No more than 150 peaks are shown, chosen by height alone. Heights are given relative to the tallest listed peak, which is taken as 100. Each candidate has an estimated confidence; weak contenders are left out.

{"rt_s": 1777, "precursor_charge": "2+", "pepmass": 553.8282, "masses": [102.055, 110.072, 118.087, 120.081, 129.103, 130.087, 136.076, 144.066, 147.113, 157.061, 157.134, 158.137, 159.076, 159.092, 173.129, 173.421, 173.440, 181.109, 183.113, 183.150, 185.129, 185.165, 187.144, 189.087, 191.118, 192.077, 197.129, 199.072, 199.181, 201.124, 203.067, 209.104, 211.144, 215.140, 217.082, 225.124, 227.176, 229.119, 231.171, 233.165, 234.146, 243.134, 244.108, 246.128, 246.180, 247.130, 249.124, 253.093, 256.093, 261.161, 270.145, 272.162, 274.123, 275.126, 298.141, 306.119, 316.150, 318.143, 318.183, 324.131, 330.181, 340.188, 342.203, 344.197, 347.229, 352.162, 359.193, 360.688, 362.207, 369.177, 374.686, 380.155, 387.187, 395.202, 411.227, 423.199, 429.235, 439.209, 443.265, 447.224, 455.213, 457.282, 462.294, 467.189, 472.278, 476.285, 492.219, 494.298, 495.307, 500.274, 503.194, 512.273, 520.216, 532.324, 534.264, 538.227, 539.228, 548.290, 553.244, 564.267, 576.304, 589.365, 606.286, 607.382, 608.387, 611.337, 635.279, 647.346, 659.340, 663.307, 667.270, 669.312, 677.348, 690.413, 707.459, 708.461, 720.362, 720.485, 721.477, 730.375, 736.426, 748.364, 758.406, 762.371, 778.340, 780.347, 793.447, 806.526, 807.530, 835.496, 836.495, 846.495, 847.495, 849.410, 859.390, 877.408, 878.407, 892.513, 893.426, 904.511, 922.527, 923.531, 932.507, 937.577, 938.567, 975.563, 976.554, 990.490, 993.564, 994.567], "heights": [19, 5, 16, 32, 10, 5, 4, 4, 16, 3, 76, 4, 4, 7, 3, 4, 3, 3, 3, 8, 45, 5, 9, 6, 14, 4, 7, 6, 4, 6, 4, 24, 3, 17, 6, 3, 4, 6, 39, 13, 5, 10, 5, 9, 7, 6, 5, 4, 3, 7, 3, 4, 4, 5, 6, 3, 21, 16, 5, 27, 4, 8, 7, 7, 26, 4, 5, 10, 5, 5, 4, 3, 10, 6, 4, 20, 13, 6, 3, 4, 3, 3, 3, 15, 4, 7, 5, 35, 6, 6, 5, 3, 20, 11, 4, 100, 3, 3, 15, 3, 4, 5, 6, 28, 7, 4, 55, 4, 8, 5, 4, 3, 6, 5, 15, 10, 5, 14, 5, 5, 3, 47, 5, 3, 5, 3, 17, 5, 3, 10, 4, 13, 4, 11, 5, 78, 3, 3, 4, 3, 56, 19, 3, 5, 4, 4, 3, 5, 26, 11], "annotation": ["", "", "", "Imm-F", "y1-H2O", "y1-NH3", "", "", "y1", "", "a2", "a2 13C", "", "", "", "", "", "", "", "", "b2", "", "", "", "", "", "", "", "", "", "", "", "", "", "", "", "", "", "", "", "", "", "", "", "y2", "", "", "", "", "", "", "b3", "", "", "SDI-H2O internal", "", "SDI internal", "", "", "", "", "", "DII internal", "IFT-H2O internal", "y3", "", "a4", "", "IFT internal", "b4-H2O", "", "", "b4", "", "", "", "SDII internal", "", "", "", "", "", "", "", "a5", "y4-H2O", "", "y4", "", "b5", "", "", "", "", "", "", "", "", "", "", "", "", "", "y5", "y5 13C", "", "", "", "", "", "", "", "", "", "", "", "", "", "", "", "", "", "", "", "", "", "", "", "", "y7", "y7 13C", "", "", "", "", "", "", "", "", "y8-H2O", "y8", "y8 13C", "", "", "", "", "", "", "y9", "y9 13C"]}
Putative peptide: LASDIIFTVK
Conf.: 99%
Chemical formula: C52H87N11O15 | Precursor mass error: +3.2 ppm | Explained intensity: 33% | Bond coverage: 9 of 9 | Neutral mass: 1105.642 Da | Order not fixed by the main ion series: none

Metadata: Organism: Arabidopsis thaliana. The sample: strain: T87 cell line; material: cultured cells; genotype: stably expressing 3xFLAG-10xHis-NRPE1 and GFP; extract: anti-FLAG affinity purified Pol V complex; medium: JPL3 medium. Proteins were cut into peptides with trypsin. For these measurements the instrument was Q Exactive and fragmentation was done by HCD.